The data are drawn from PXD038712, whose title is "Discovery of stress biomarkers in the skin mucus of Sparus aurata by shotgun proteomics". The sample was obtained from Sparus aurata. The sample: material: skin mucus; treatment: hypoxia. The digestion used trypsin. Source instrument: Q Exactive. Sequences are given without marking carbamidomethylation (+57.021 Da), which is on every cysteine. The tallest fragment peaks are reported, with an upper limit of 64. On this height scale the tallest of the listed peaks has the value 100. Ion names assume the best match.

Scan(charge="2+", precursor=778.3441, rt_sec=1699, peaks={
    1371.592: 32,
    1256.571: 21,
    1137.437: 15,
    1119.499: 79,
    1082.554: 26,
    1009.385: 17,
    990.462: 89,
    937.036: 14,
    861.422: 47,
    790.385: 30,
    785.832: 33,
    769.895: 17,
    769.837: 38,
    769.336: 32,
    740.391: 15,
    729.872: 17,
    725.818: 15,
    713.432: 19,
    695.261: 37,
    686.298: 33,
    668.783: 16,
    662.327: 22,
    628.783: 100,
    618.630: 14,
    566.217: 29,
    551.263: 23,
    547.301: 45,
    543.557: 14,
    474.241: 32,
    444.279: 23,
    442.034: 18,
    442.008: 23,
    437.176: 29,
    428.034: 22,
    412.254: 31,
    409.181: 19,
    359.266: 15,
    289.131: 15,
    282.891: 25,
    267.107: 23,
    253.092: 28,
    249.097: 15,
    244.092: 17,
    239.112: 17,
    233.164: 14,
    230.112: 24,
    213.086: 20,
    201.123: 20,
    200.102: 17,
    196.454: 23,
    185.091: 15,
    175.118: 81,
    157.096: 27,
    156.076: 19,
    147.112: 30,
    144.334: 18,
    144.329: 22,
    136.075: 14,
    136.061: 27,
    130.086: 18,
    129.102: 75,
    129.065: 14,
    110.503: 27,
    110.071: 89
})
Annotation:
- 175.118: y1 +R
- 547.301: y4 +QLM
- 662.327: y5 +D
- 790.385: y6 +Q
- 861.422: y7 +A
- 990.462: y8 +E
- 1119.499: y9 +E
- 1256.571: y10 +H
- 628.783: y10(2+)
- 1371.592: y11 +D
- 686.298: y11(2+)
- 185.091: b2 +SP
- 437.176: b4 +DH
- 566.217: b5 +E
- 695.261: b6 +E
- 1009.385: b9 +AQD
- 1137.437: b10 +Q
- 289.131: y2-NH3
- 725.818: y12-H2O(2+)
- 157.096: a2
- 409.181: a4
- 769.336: parent-H2O(2+)
- 200.102: internal AQ
- 213.086: internal PD
- 239.112: internal HE-CO
- 244.092: internal QD
- 249.097: internal HE-H2O
- 253.092: internal DH
- 267.107: internal HE
- 110.071: H immonium
- 769.837: parent-H2O(2+)+i
Proposed peptide: SPDHEEAQDQLMR (confidence 99%)
Error: +0.2 ppm | Share of listed intensity explained: 60% | Cleavages seen: 10 of 12 | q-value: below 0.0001 | Protein: DnaJ homolog subfamily C member 3 (dnajc3b, A0A671UVA5) | Position in protein: 136-148